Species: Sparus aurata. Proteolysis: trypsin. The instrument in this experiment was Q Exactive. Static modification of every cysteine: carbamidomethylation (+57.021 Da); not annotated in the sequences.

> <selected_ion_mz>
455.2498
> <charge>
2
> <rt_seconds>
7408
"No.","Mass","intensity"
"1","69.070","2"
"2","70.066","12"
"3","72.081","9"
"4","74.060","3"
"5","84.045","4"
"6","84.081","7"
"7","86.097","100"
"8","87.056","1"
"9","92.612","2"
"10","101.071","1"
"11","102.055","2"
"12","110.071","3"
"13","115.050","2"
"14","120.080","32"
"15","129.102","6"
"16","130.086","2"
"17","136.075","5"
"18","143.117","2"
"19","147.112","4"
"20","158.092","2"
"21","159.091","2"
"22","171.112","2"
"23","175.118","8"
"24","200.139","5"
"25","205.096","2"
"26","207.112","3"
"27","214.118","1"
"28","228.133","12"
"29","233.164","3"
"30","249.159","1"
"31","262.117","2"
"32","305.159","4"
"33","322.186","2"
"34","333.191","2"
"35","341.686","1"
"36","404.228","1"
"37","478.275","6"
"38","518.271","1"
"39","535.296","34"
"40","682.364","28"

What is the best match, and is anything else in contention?
GGIFGGVFR
Match confidence: near certain

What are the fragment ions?
m/z 86.097: immonium L/I
m/z 535.296: y5+
m/z 120.080: immonium F
m/z 682.364: y6+
m/z 228.133: b3+
m/z 72.081: immonium V
m/z 175.118: y1+
m/z 478.275: y4+
m/z 200.139: a3+
m/z 305.159: y2-NH3+
m/z 205.096: int. FG
m/z 143.117: int. GI-CO
m/z 322.186: y2+
m/z 262.117: int. FGG
m/z 115.050: b2+
m/z 171.112: int. GI
m/z 158.092: y1-NH3+
m/z 214.118: int. GGV
m/z 87.056: a2+
m/z 404.228: y3-NH3+
m/z 518.271: y5-NH3+
m/z 341.686: y6++

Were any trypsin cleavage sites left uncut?
No missed sites.

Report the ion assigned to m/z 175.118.
For m/z 175.118, the assignment is y1+: the last residue (R), charge 1+.

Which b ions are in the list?
b2 and b3.

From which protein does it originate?
Uncharacterized LOC115573344 (apol1, A0A671WG68), residues 300 to 308.